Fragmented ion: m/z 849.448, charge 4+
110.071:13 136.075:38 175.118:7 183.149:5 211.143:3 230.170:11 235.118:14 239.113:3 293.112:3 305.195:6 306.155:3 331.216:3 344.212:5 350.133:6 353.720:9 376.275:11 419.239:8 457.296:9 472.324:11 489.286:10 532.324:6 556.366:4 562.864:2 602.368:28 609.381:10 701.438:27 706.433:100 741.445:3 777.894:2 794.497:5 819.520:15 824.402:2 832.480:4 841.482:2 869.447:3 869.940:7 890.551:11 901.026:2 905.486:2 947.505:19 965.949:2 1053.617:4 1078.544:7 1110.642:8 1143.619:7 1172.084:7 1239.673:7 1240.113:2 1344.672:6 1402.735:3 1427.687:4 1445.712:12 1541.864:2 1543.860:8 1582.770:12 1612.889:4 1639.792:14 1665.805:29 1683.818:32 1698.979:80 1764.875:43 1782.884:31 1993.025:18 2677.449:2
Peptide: [TMT6plex]-TTGIVMDSGD[Dehydrated]GVTHTVPIYEGYALPHAILR 50% / [TMT6plex]-TTGIVMDS[Dehydrated]GDGVTHTVPIYEGYALPHAILR 35%
The peaks do not settle the modification site.
Precursor neutral mass: 3393.763 Da
Annotation under the best match: 706.433: y6; 1764.875: b16-H2O; 136.075: imm(Y); 1683.818: b15; 1782.884: b16; 1665.805: b15-H2O; 602.368: b4; 701.438: b5; 947.505: b7; 1993.025: b18; 819.520: y7; 235.118: internal-PH; 110.071: imm(H); 1582.770: b14; 1445.712: b13; 472.324: y4; 230.170: cleaved tag; 890.551: y8; 609.381: y5; 489.286: b3; 353.720: y6^2; 419.239: internal-ALPH; 1110.642: y10; 1078.544: b19^2; 1239.673: y11; 175.118: y1; 1344.672: b12; 305.195: y5^2; 532.324: internal-PHAIL; 350.133: internal-YEG; 183.149: internal-PI-CO; 1612.889: y14; 1053.617: y9; 1427.687: b13-H2O; 832.480: b6; 293.112: internal-YE; 1402.735: y12; 306.155: internal-PHA; 331.216: b1; 239.113: internal-TH; 211.143: internal-PI

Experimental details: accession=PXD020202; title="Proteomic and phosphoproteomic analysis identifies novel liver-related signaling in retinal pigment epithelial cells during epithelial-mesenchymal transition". The analysed material came from Homo sapiens. Experimental condition: strain: hiPSC-derived retinal pigment epithelium (from IMR-90 fibroblast iPSCs); material: cells. The proteins had been digested by trypsin. What were the spectra measured on? Q Exactive. Fragment m/z values are singly charged equivalents where a charge could be assigned, and as recorded otherwise.